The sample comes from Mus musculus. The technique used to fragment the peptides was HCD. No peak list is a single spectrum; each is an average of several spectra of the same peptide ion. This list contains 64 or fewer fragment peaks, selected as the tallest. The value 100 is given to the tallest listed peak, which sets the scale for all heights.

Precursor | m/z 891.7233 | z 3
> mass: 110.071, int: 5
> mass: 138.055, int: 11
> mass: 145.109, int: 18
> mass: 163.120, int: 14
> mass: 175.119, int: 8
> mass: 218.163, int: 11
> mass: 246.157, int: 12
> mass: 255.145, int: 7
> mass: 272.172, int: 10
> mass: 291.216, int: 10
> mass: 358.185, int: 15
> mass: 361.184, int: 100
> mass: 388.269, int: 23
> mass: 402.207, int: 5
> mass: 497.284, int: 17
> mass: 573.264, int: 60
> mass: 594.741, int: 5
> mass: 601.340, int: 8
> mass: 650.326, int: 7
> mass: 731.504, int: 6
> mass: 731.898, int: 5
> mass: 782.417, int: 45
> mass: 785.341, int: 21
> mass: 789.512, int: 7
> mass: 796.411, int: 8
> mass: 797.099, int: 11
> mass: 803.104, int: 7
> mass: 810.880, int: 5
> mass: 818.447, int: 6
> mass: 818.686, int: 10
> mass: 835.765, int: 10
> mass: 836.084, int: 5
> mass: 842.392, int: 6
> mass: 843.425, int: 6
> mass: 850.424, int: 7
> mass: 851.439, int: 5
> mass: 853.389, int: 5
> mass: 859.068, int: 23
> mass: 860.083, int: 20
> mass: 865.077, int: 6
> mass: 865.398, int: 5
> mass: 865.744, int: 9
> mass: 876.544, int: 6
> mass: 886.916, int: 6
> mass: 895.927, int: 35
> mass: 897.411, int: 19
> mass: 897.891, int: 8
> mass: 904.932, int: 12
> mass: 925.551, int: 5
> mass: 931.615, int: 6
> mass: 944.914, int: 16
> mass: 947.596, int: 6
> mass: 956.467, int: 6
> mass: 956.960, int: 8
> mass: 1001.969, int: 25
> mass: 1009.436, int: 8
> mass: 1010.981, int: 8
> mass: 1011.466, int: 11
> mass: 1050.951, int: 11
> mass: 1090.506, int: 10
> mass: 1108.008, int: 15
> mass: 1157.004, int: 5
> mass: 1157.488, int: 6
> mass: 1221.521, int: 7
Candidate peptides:
- [iTRAQ4plex]-TDPDPDPMSGGPRPC[Carbamidomethyl]S[Phospho]PSTPQPR, 98%
PTMs: an iTRAQ 4-plex tag on the N-terminus, carbamidomethylation on C15 and phosphorylation on S16 | Molecular formula: C104[13C]3H170N32[15N]O41PS2 | Monoisotopic mass: 2672.1482 Da | Bond coverage: 9 of 22 | Residues whose order the peaks leave open: P3-D4, P5-D6, P7-G10, G11-S16, P17-T19, P20-Q21
Peak identities:
> mass: 110.071, int: 5, ion: unassigned
> mass: 138.055, int: 11, ion: unassigned
> mass: 145.109, int: 18, ion: intact tag
> mass: 163.120, int: 14, ion: unassigned
> mass: 175.119, int: 8, ion: y1
> mass: 218.163, int: 11, ion: a1
> mass: 246.157, int: 12, ion: b1
> mass: 255.145, int: 7, ion: y2-NH3
> mass: 272.172, int: 10, ion: y2
> mass: 291.216, int: 10, ion: unassigned
> mass: 358.185, int: 15, ion: unassigned
> mass: 361.184, int: 100, ion: b2
> mass: 388.269, int: 23, ion: unassigned
> mass: 402.207, int: 5, ion: unassigned
> mass: 497.284, int: 17, ion: y4
> mass: 573.264, int: 60, ion: b4
> mass: 594.741, int: 5, ion: unassigned
> mass: 601.340, int: 8, ion: unassigned
> mass: 650.326, int: 7, ion: unassigned
> mass: 731.504, int: 6, ion: unassigned
> mass: 731.898, int: 5, ion: unassigned
> mass: 782.417, int: 45, ion: y7
> mass: 785.341, int: 21, ion: b6
> mass: 789.512, int: 7, ion: unassigned
> mass: 796.411, int: 8, ion: unassigned
> mass: 797.099, int: 11, ion: unassigned
> mass: 803.104, int: 7, ion: unassigned
> mass: 810.880, int: 5, ion: unassigned
> mass: 818.447, int: 6, ion: unassigned
> mass: 818.686, int: 10, ion: unassigned
> mass: 835.765, int: 10, ion: unassigned
> mass: 836.084, int: 5, ion: unassigned
> mass: 842.392, int: 6, ion: unassigned
> mass: 843.425, int: 6, ion: unassigned
> mass: 850.424, int: 7, ion: unassigned
> mass: 851.439, int: 5, ion: y8-H3PO4
> mass: 853.389, int: 5, ion: unassigned
> mass: 859.068, int: 23, ion: prec-H3PO4+++
> mass: 860.083, int: 20, ion: unassigned
> mass: 865.077, int: 6, ion: unassigned
> mass: 865.398, int: 5, ion: unassigned
> mass: 865.744, int: 9, ion: unassigned
> mass: 876.544, int: 6, ion: unassigned
> mass: 886.916, int: 6, ion: unassigned
> mass: 895.927, int: 35, ion: y17-H3PO4++
> mass: 897.411, int: 19, ion: unassigned
> mass: 897.891, int: 8, ion: unassigned
> mass: 904.932, int: 12, ion: unassigned
> mass: 925.551, int: 5, ion: unassigned
> mass: 931.615, int: 6, ion: unassigned
> mass: 944.914, int: 16, ion: y17++
> mass: 947.596, int: 6, ion: unassigned
> mass: 956.467, int: 6, ion: unassigned
> mass: 956.960, int: 8, ion: unassigned
> mass: 1001.969, int: 25, ion: y19-H3PO4++
> mass: 1009.436, int: 8, ion: unassigned
> mass: 1010.981, int: 8, ion: unassigned
> mass: 1011.466, int: 11, ion: y9-H3PO4
> mass: 1050.951, int: 11, ion: y19++
> mass: 1090.506, int: 10, ion: unassigned
> mass: 1108.008, int: 15, ion: y21-H3PO4++
> mass: 1157.004, int: 5, ion: y21++
> mass: 1157.488, int: 6, ion: b10
> mass: 1221.521, int: 7, ion: unassigned